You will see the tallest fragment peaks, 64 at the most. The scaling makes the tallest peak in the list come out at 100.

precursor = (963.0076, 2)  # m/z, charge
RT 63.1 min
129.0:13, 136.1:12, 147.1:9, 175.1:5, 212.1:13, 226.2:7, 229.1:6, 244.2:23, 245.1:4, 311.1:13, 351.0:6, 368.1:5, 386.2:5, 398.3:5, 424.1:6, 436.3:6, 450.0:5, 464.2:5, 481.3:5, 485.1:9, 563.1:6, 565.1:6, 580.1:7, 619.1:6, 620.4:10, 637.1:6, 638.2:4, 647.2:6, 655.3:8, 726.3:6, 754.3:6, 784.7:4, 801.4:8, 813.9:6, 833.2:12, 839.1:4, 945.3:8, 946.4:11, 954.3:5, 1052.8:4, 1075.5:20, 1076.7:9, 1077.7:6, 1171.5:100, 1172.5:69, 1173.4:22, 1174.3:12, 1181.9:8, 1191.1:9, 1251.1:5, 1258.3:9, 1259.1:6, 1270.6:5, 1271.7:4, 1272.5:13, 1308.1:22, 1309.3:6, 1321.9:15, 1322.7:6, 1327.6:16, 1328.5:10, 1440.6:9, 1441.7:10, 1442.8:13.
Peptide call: SSPNVLGVPGTDATVVQQR [probable, 90%]
Formula: C81H137N25O29 | Calculated monoisotopic mass: 1924.0014 Da | Mass error: -0.4 ppm | Share of listed intensity explained: 47% | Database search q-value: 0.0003
Assigned peaks: 801.4 -> y7 | 1171.5 -> y11 | 1270.6 -> y12 | 1327.6 -> y13 | 1440.6 -> y14 | 386.2 -> b4 | 485.1 -> b5 | 655.3 -> b7 | 754.3 -> b8 | 368.1 -> b4-H2O | 580.1 -> b6-H2O | 637.1 -> b7-H2O | 833.2 -> b9-H2O | 147.1 -> a2 | 244.2 -> a3 | 726.3 -> a8 | 1172.5 -> y11 isotope | 1271.7 -> y12 isotope | 1328.5 -> y13 isotope | 1441.7 -> y14 isotope

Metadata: Material from Xenopus laevis was analysed. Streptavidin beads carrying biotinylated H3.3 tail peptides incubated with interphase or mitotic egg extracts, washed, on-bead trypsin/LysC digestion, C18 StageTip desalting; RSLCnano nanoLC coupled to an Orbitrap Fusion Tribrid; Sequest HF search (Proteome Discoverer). Sample details: material: egg extract; extract: biotinylated H3.3 N-terminal tail peptide pull-down, streptavidin beads. The digesting enzyme was trypsin. The data were collected using HCD fragmentation. Fragments were measured at unit resolution, so match them within 0.5 m/z.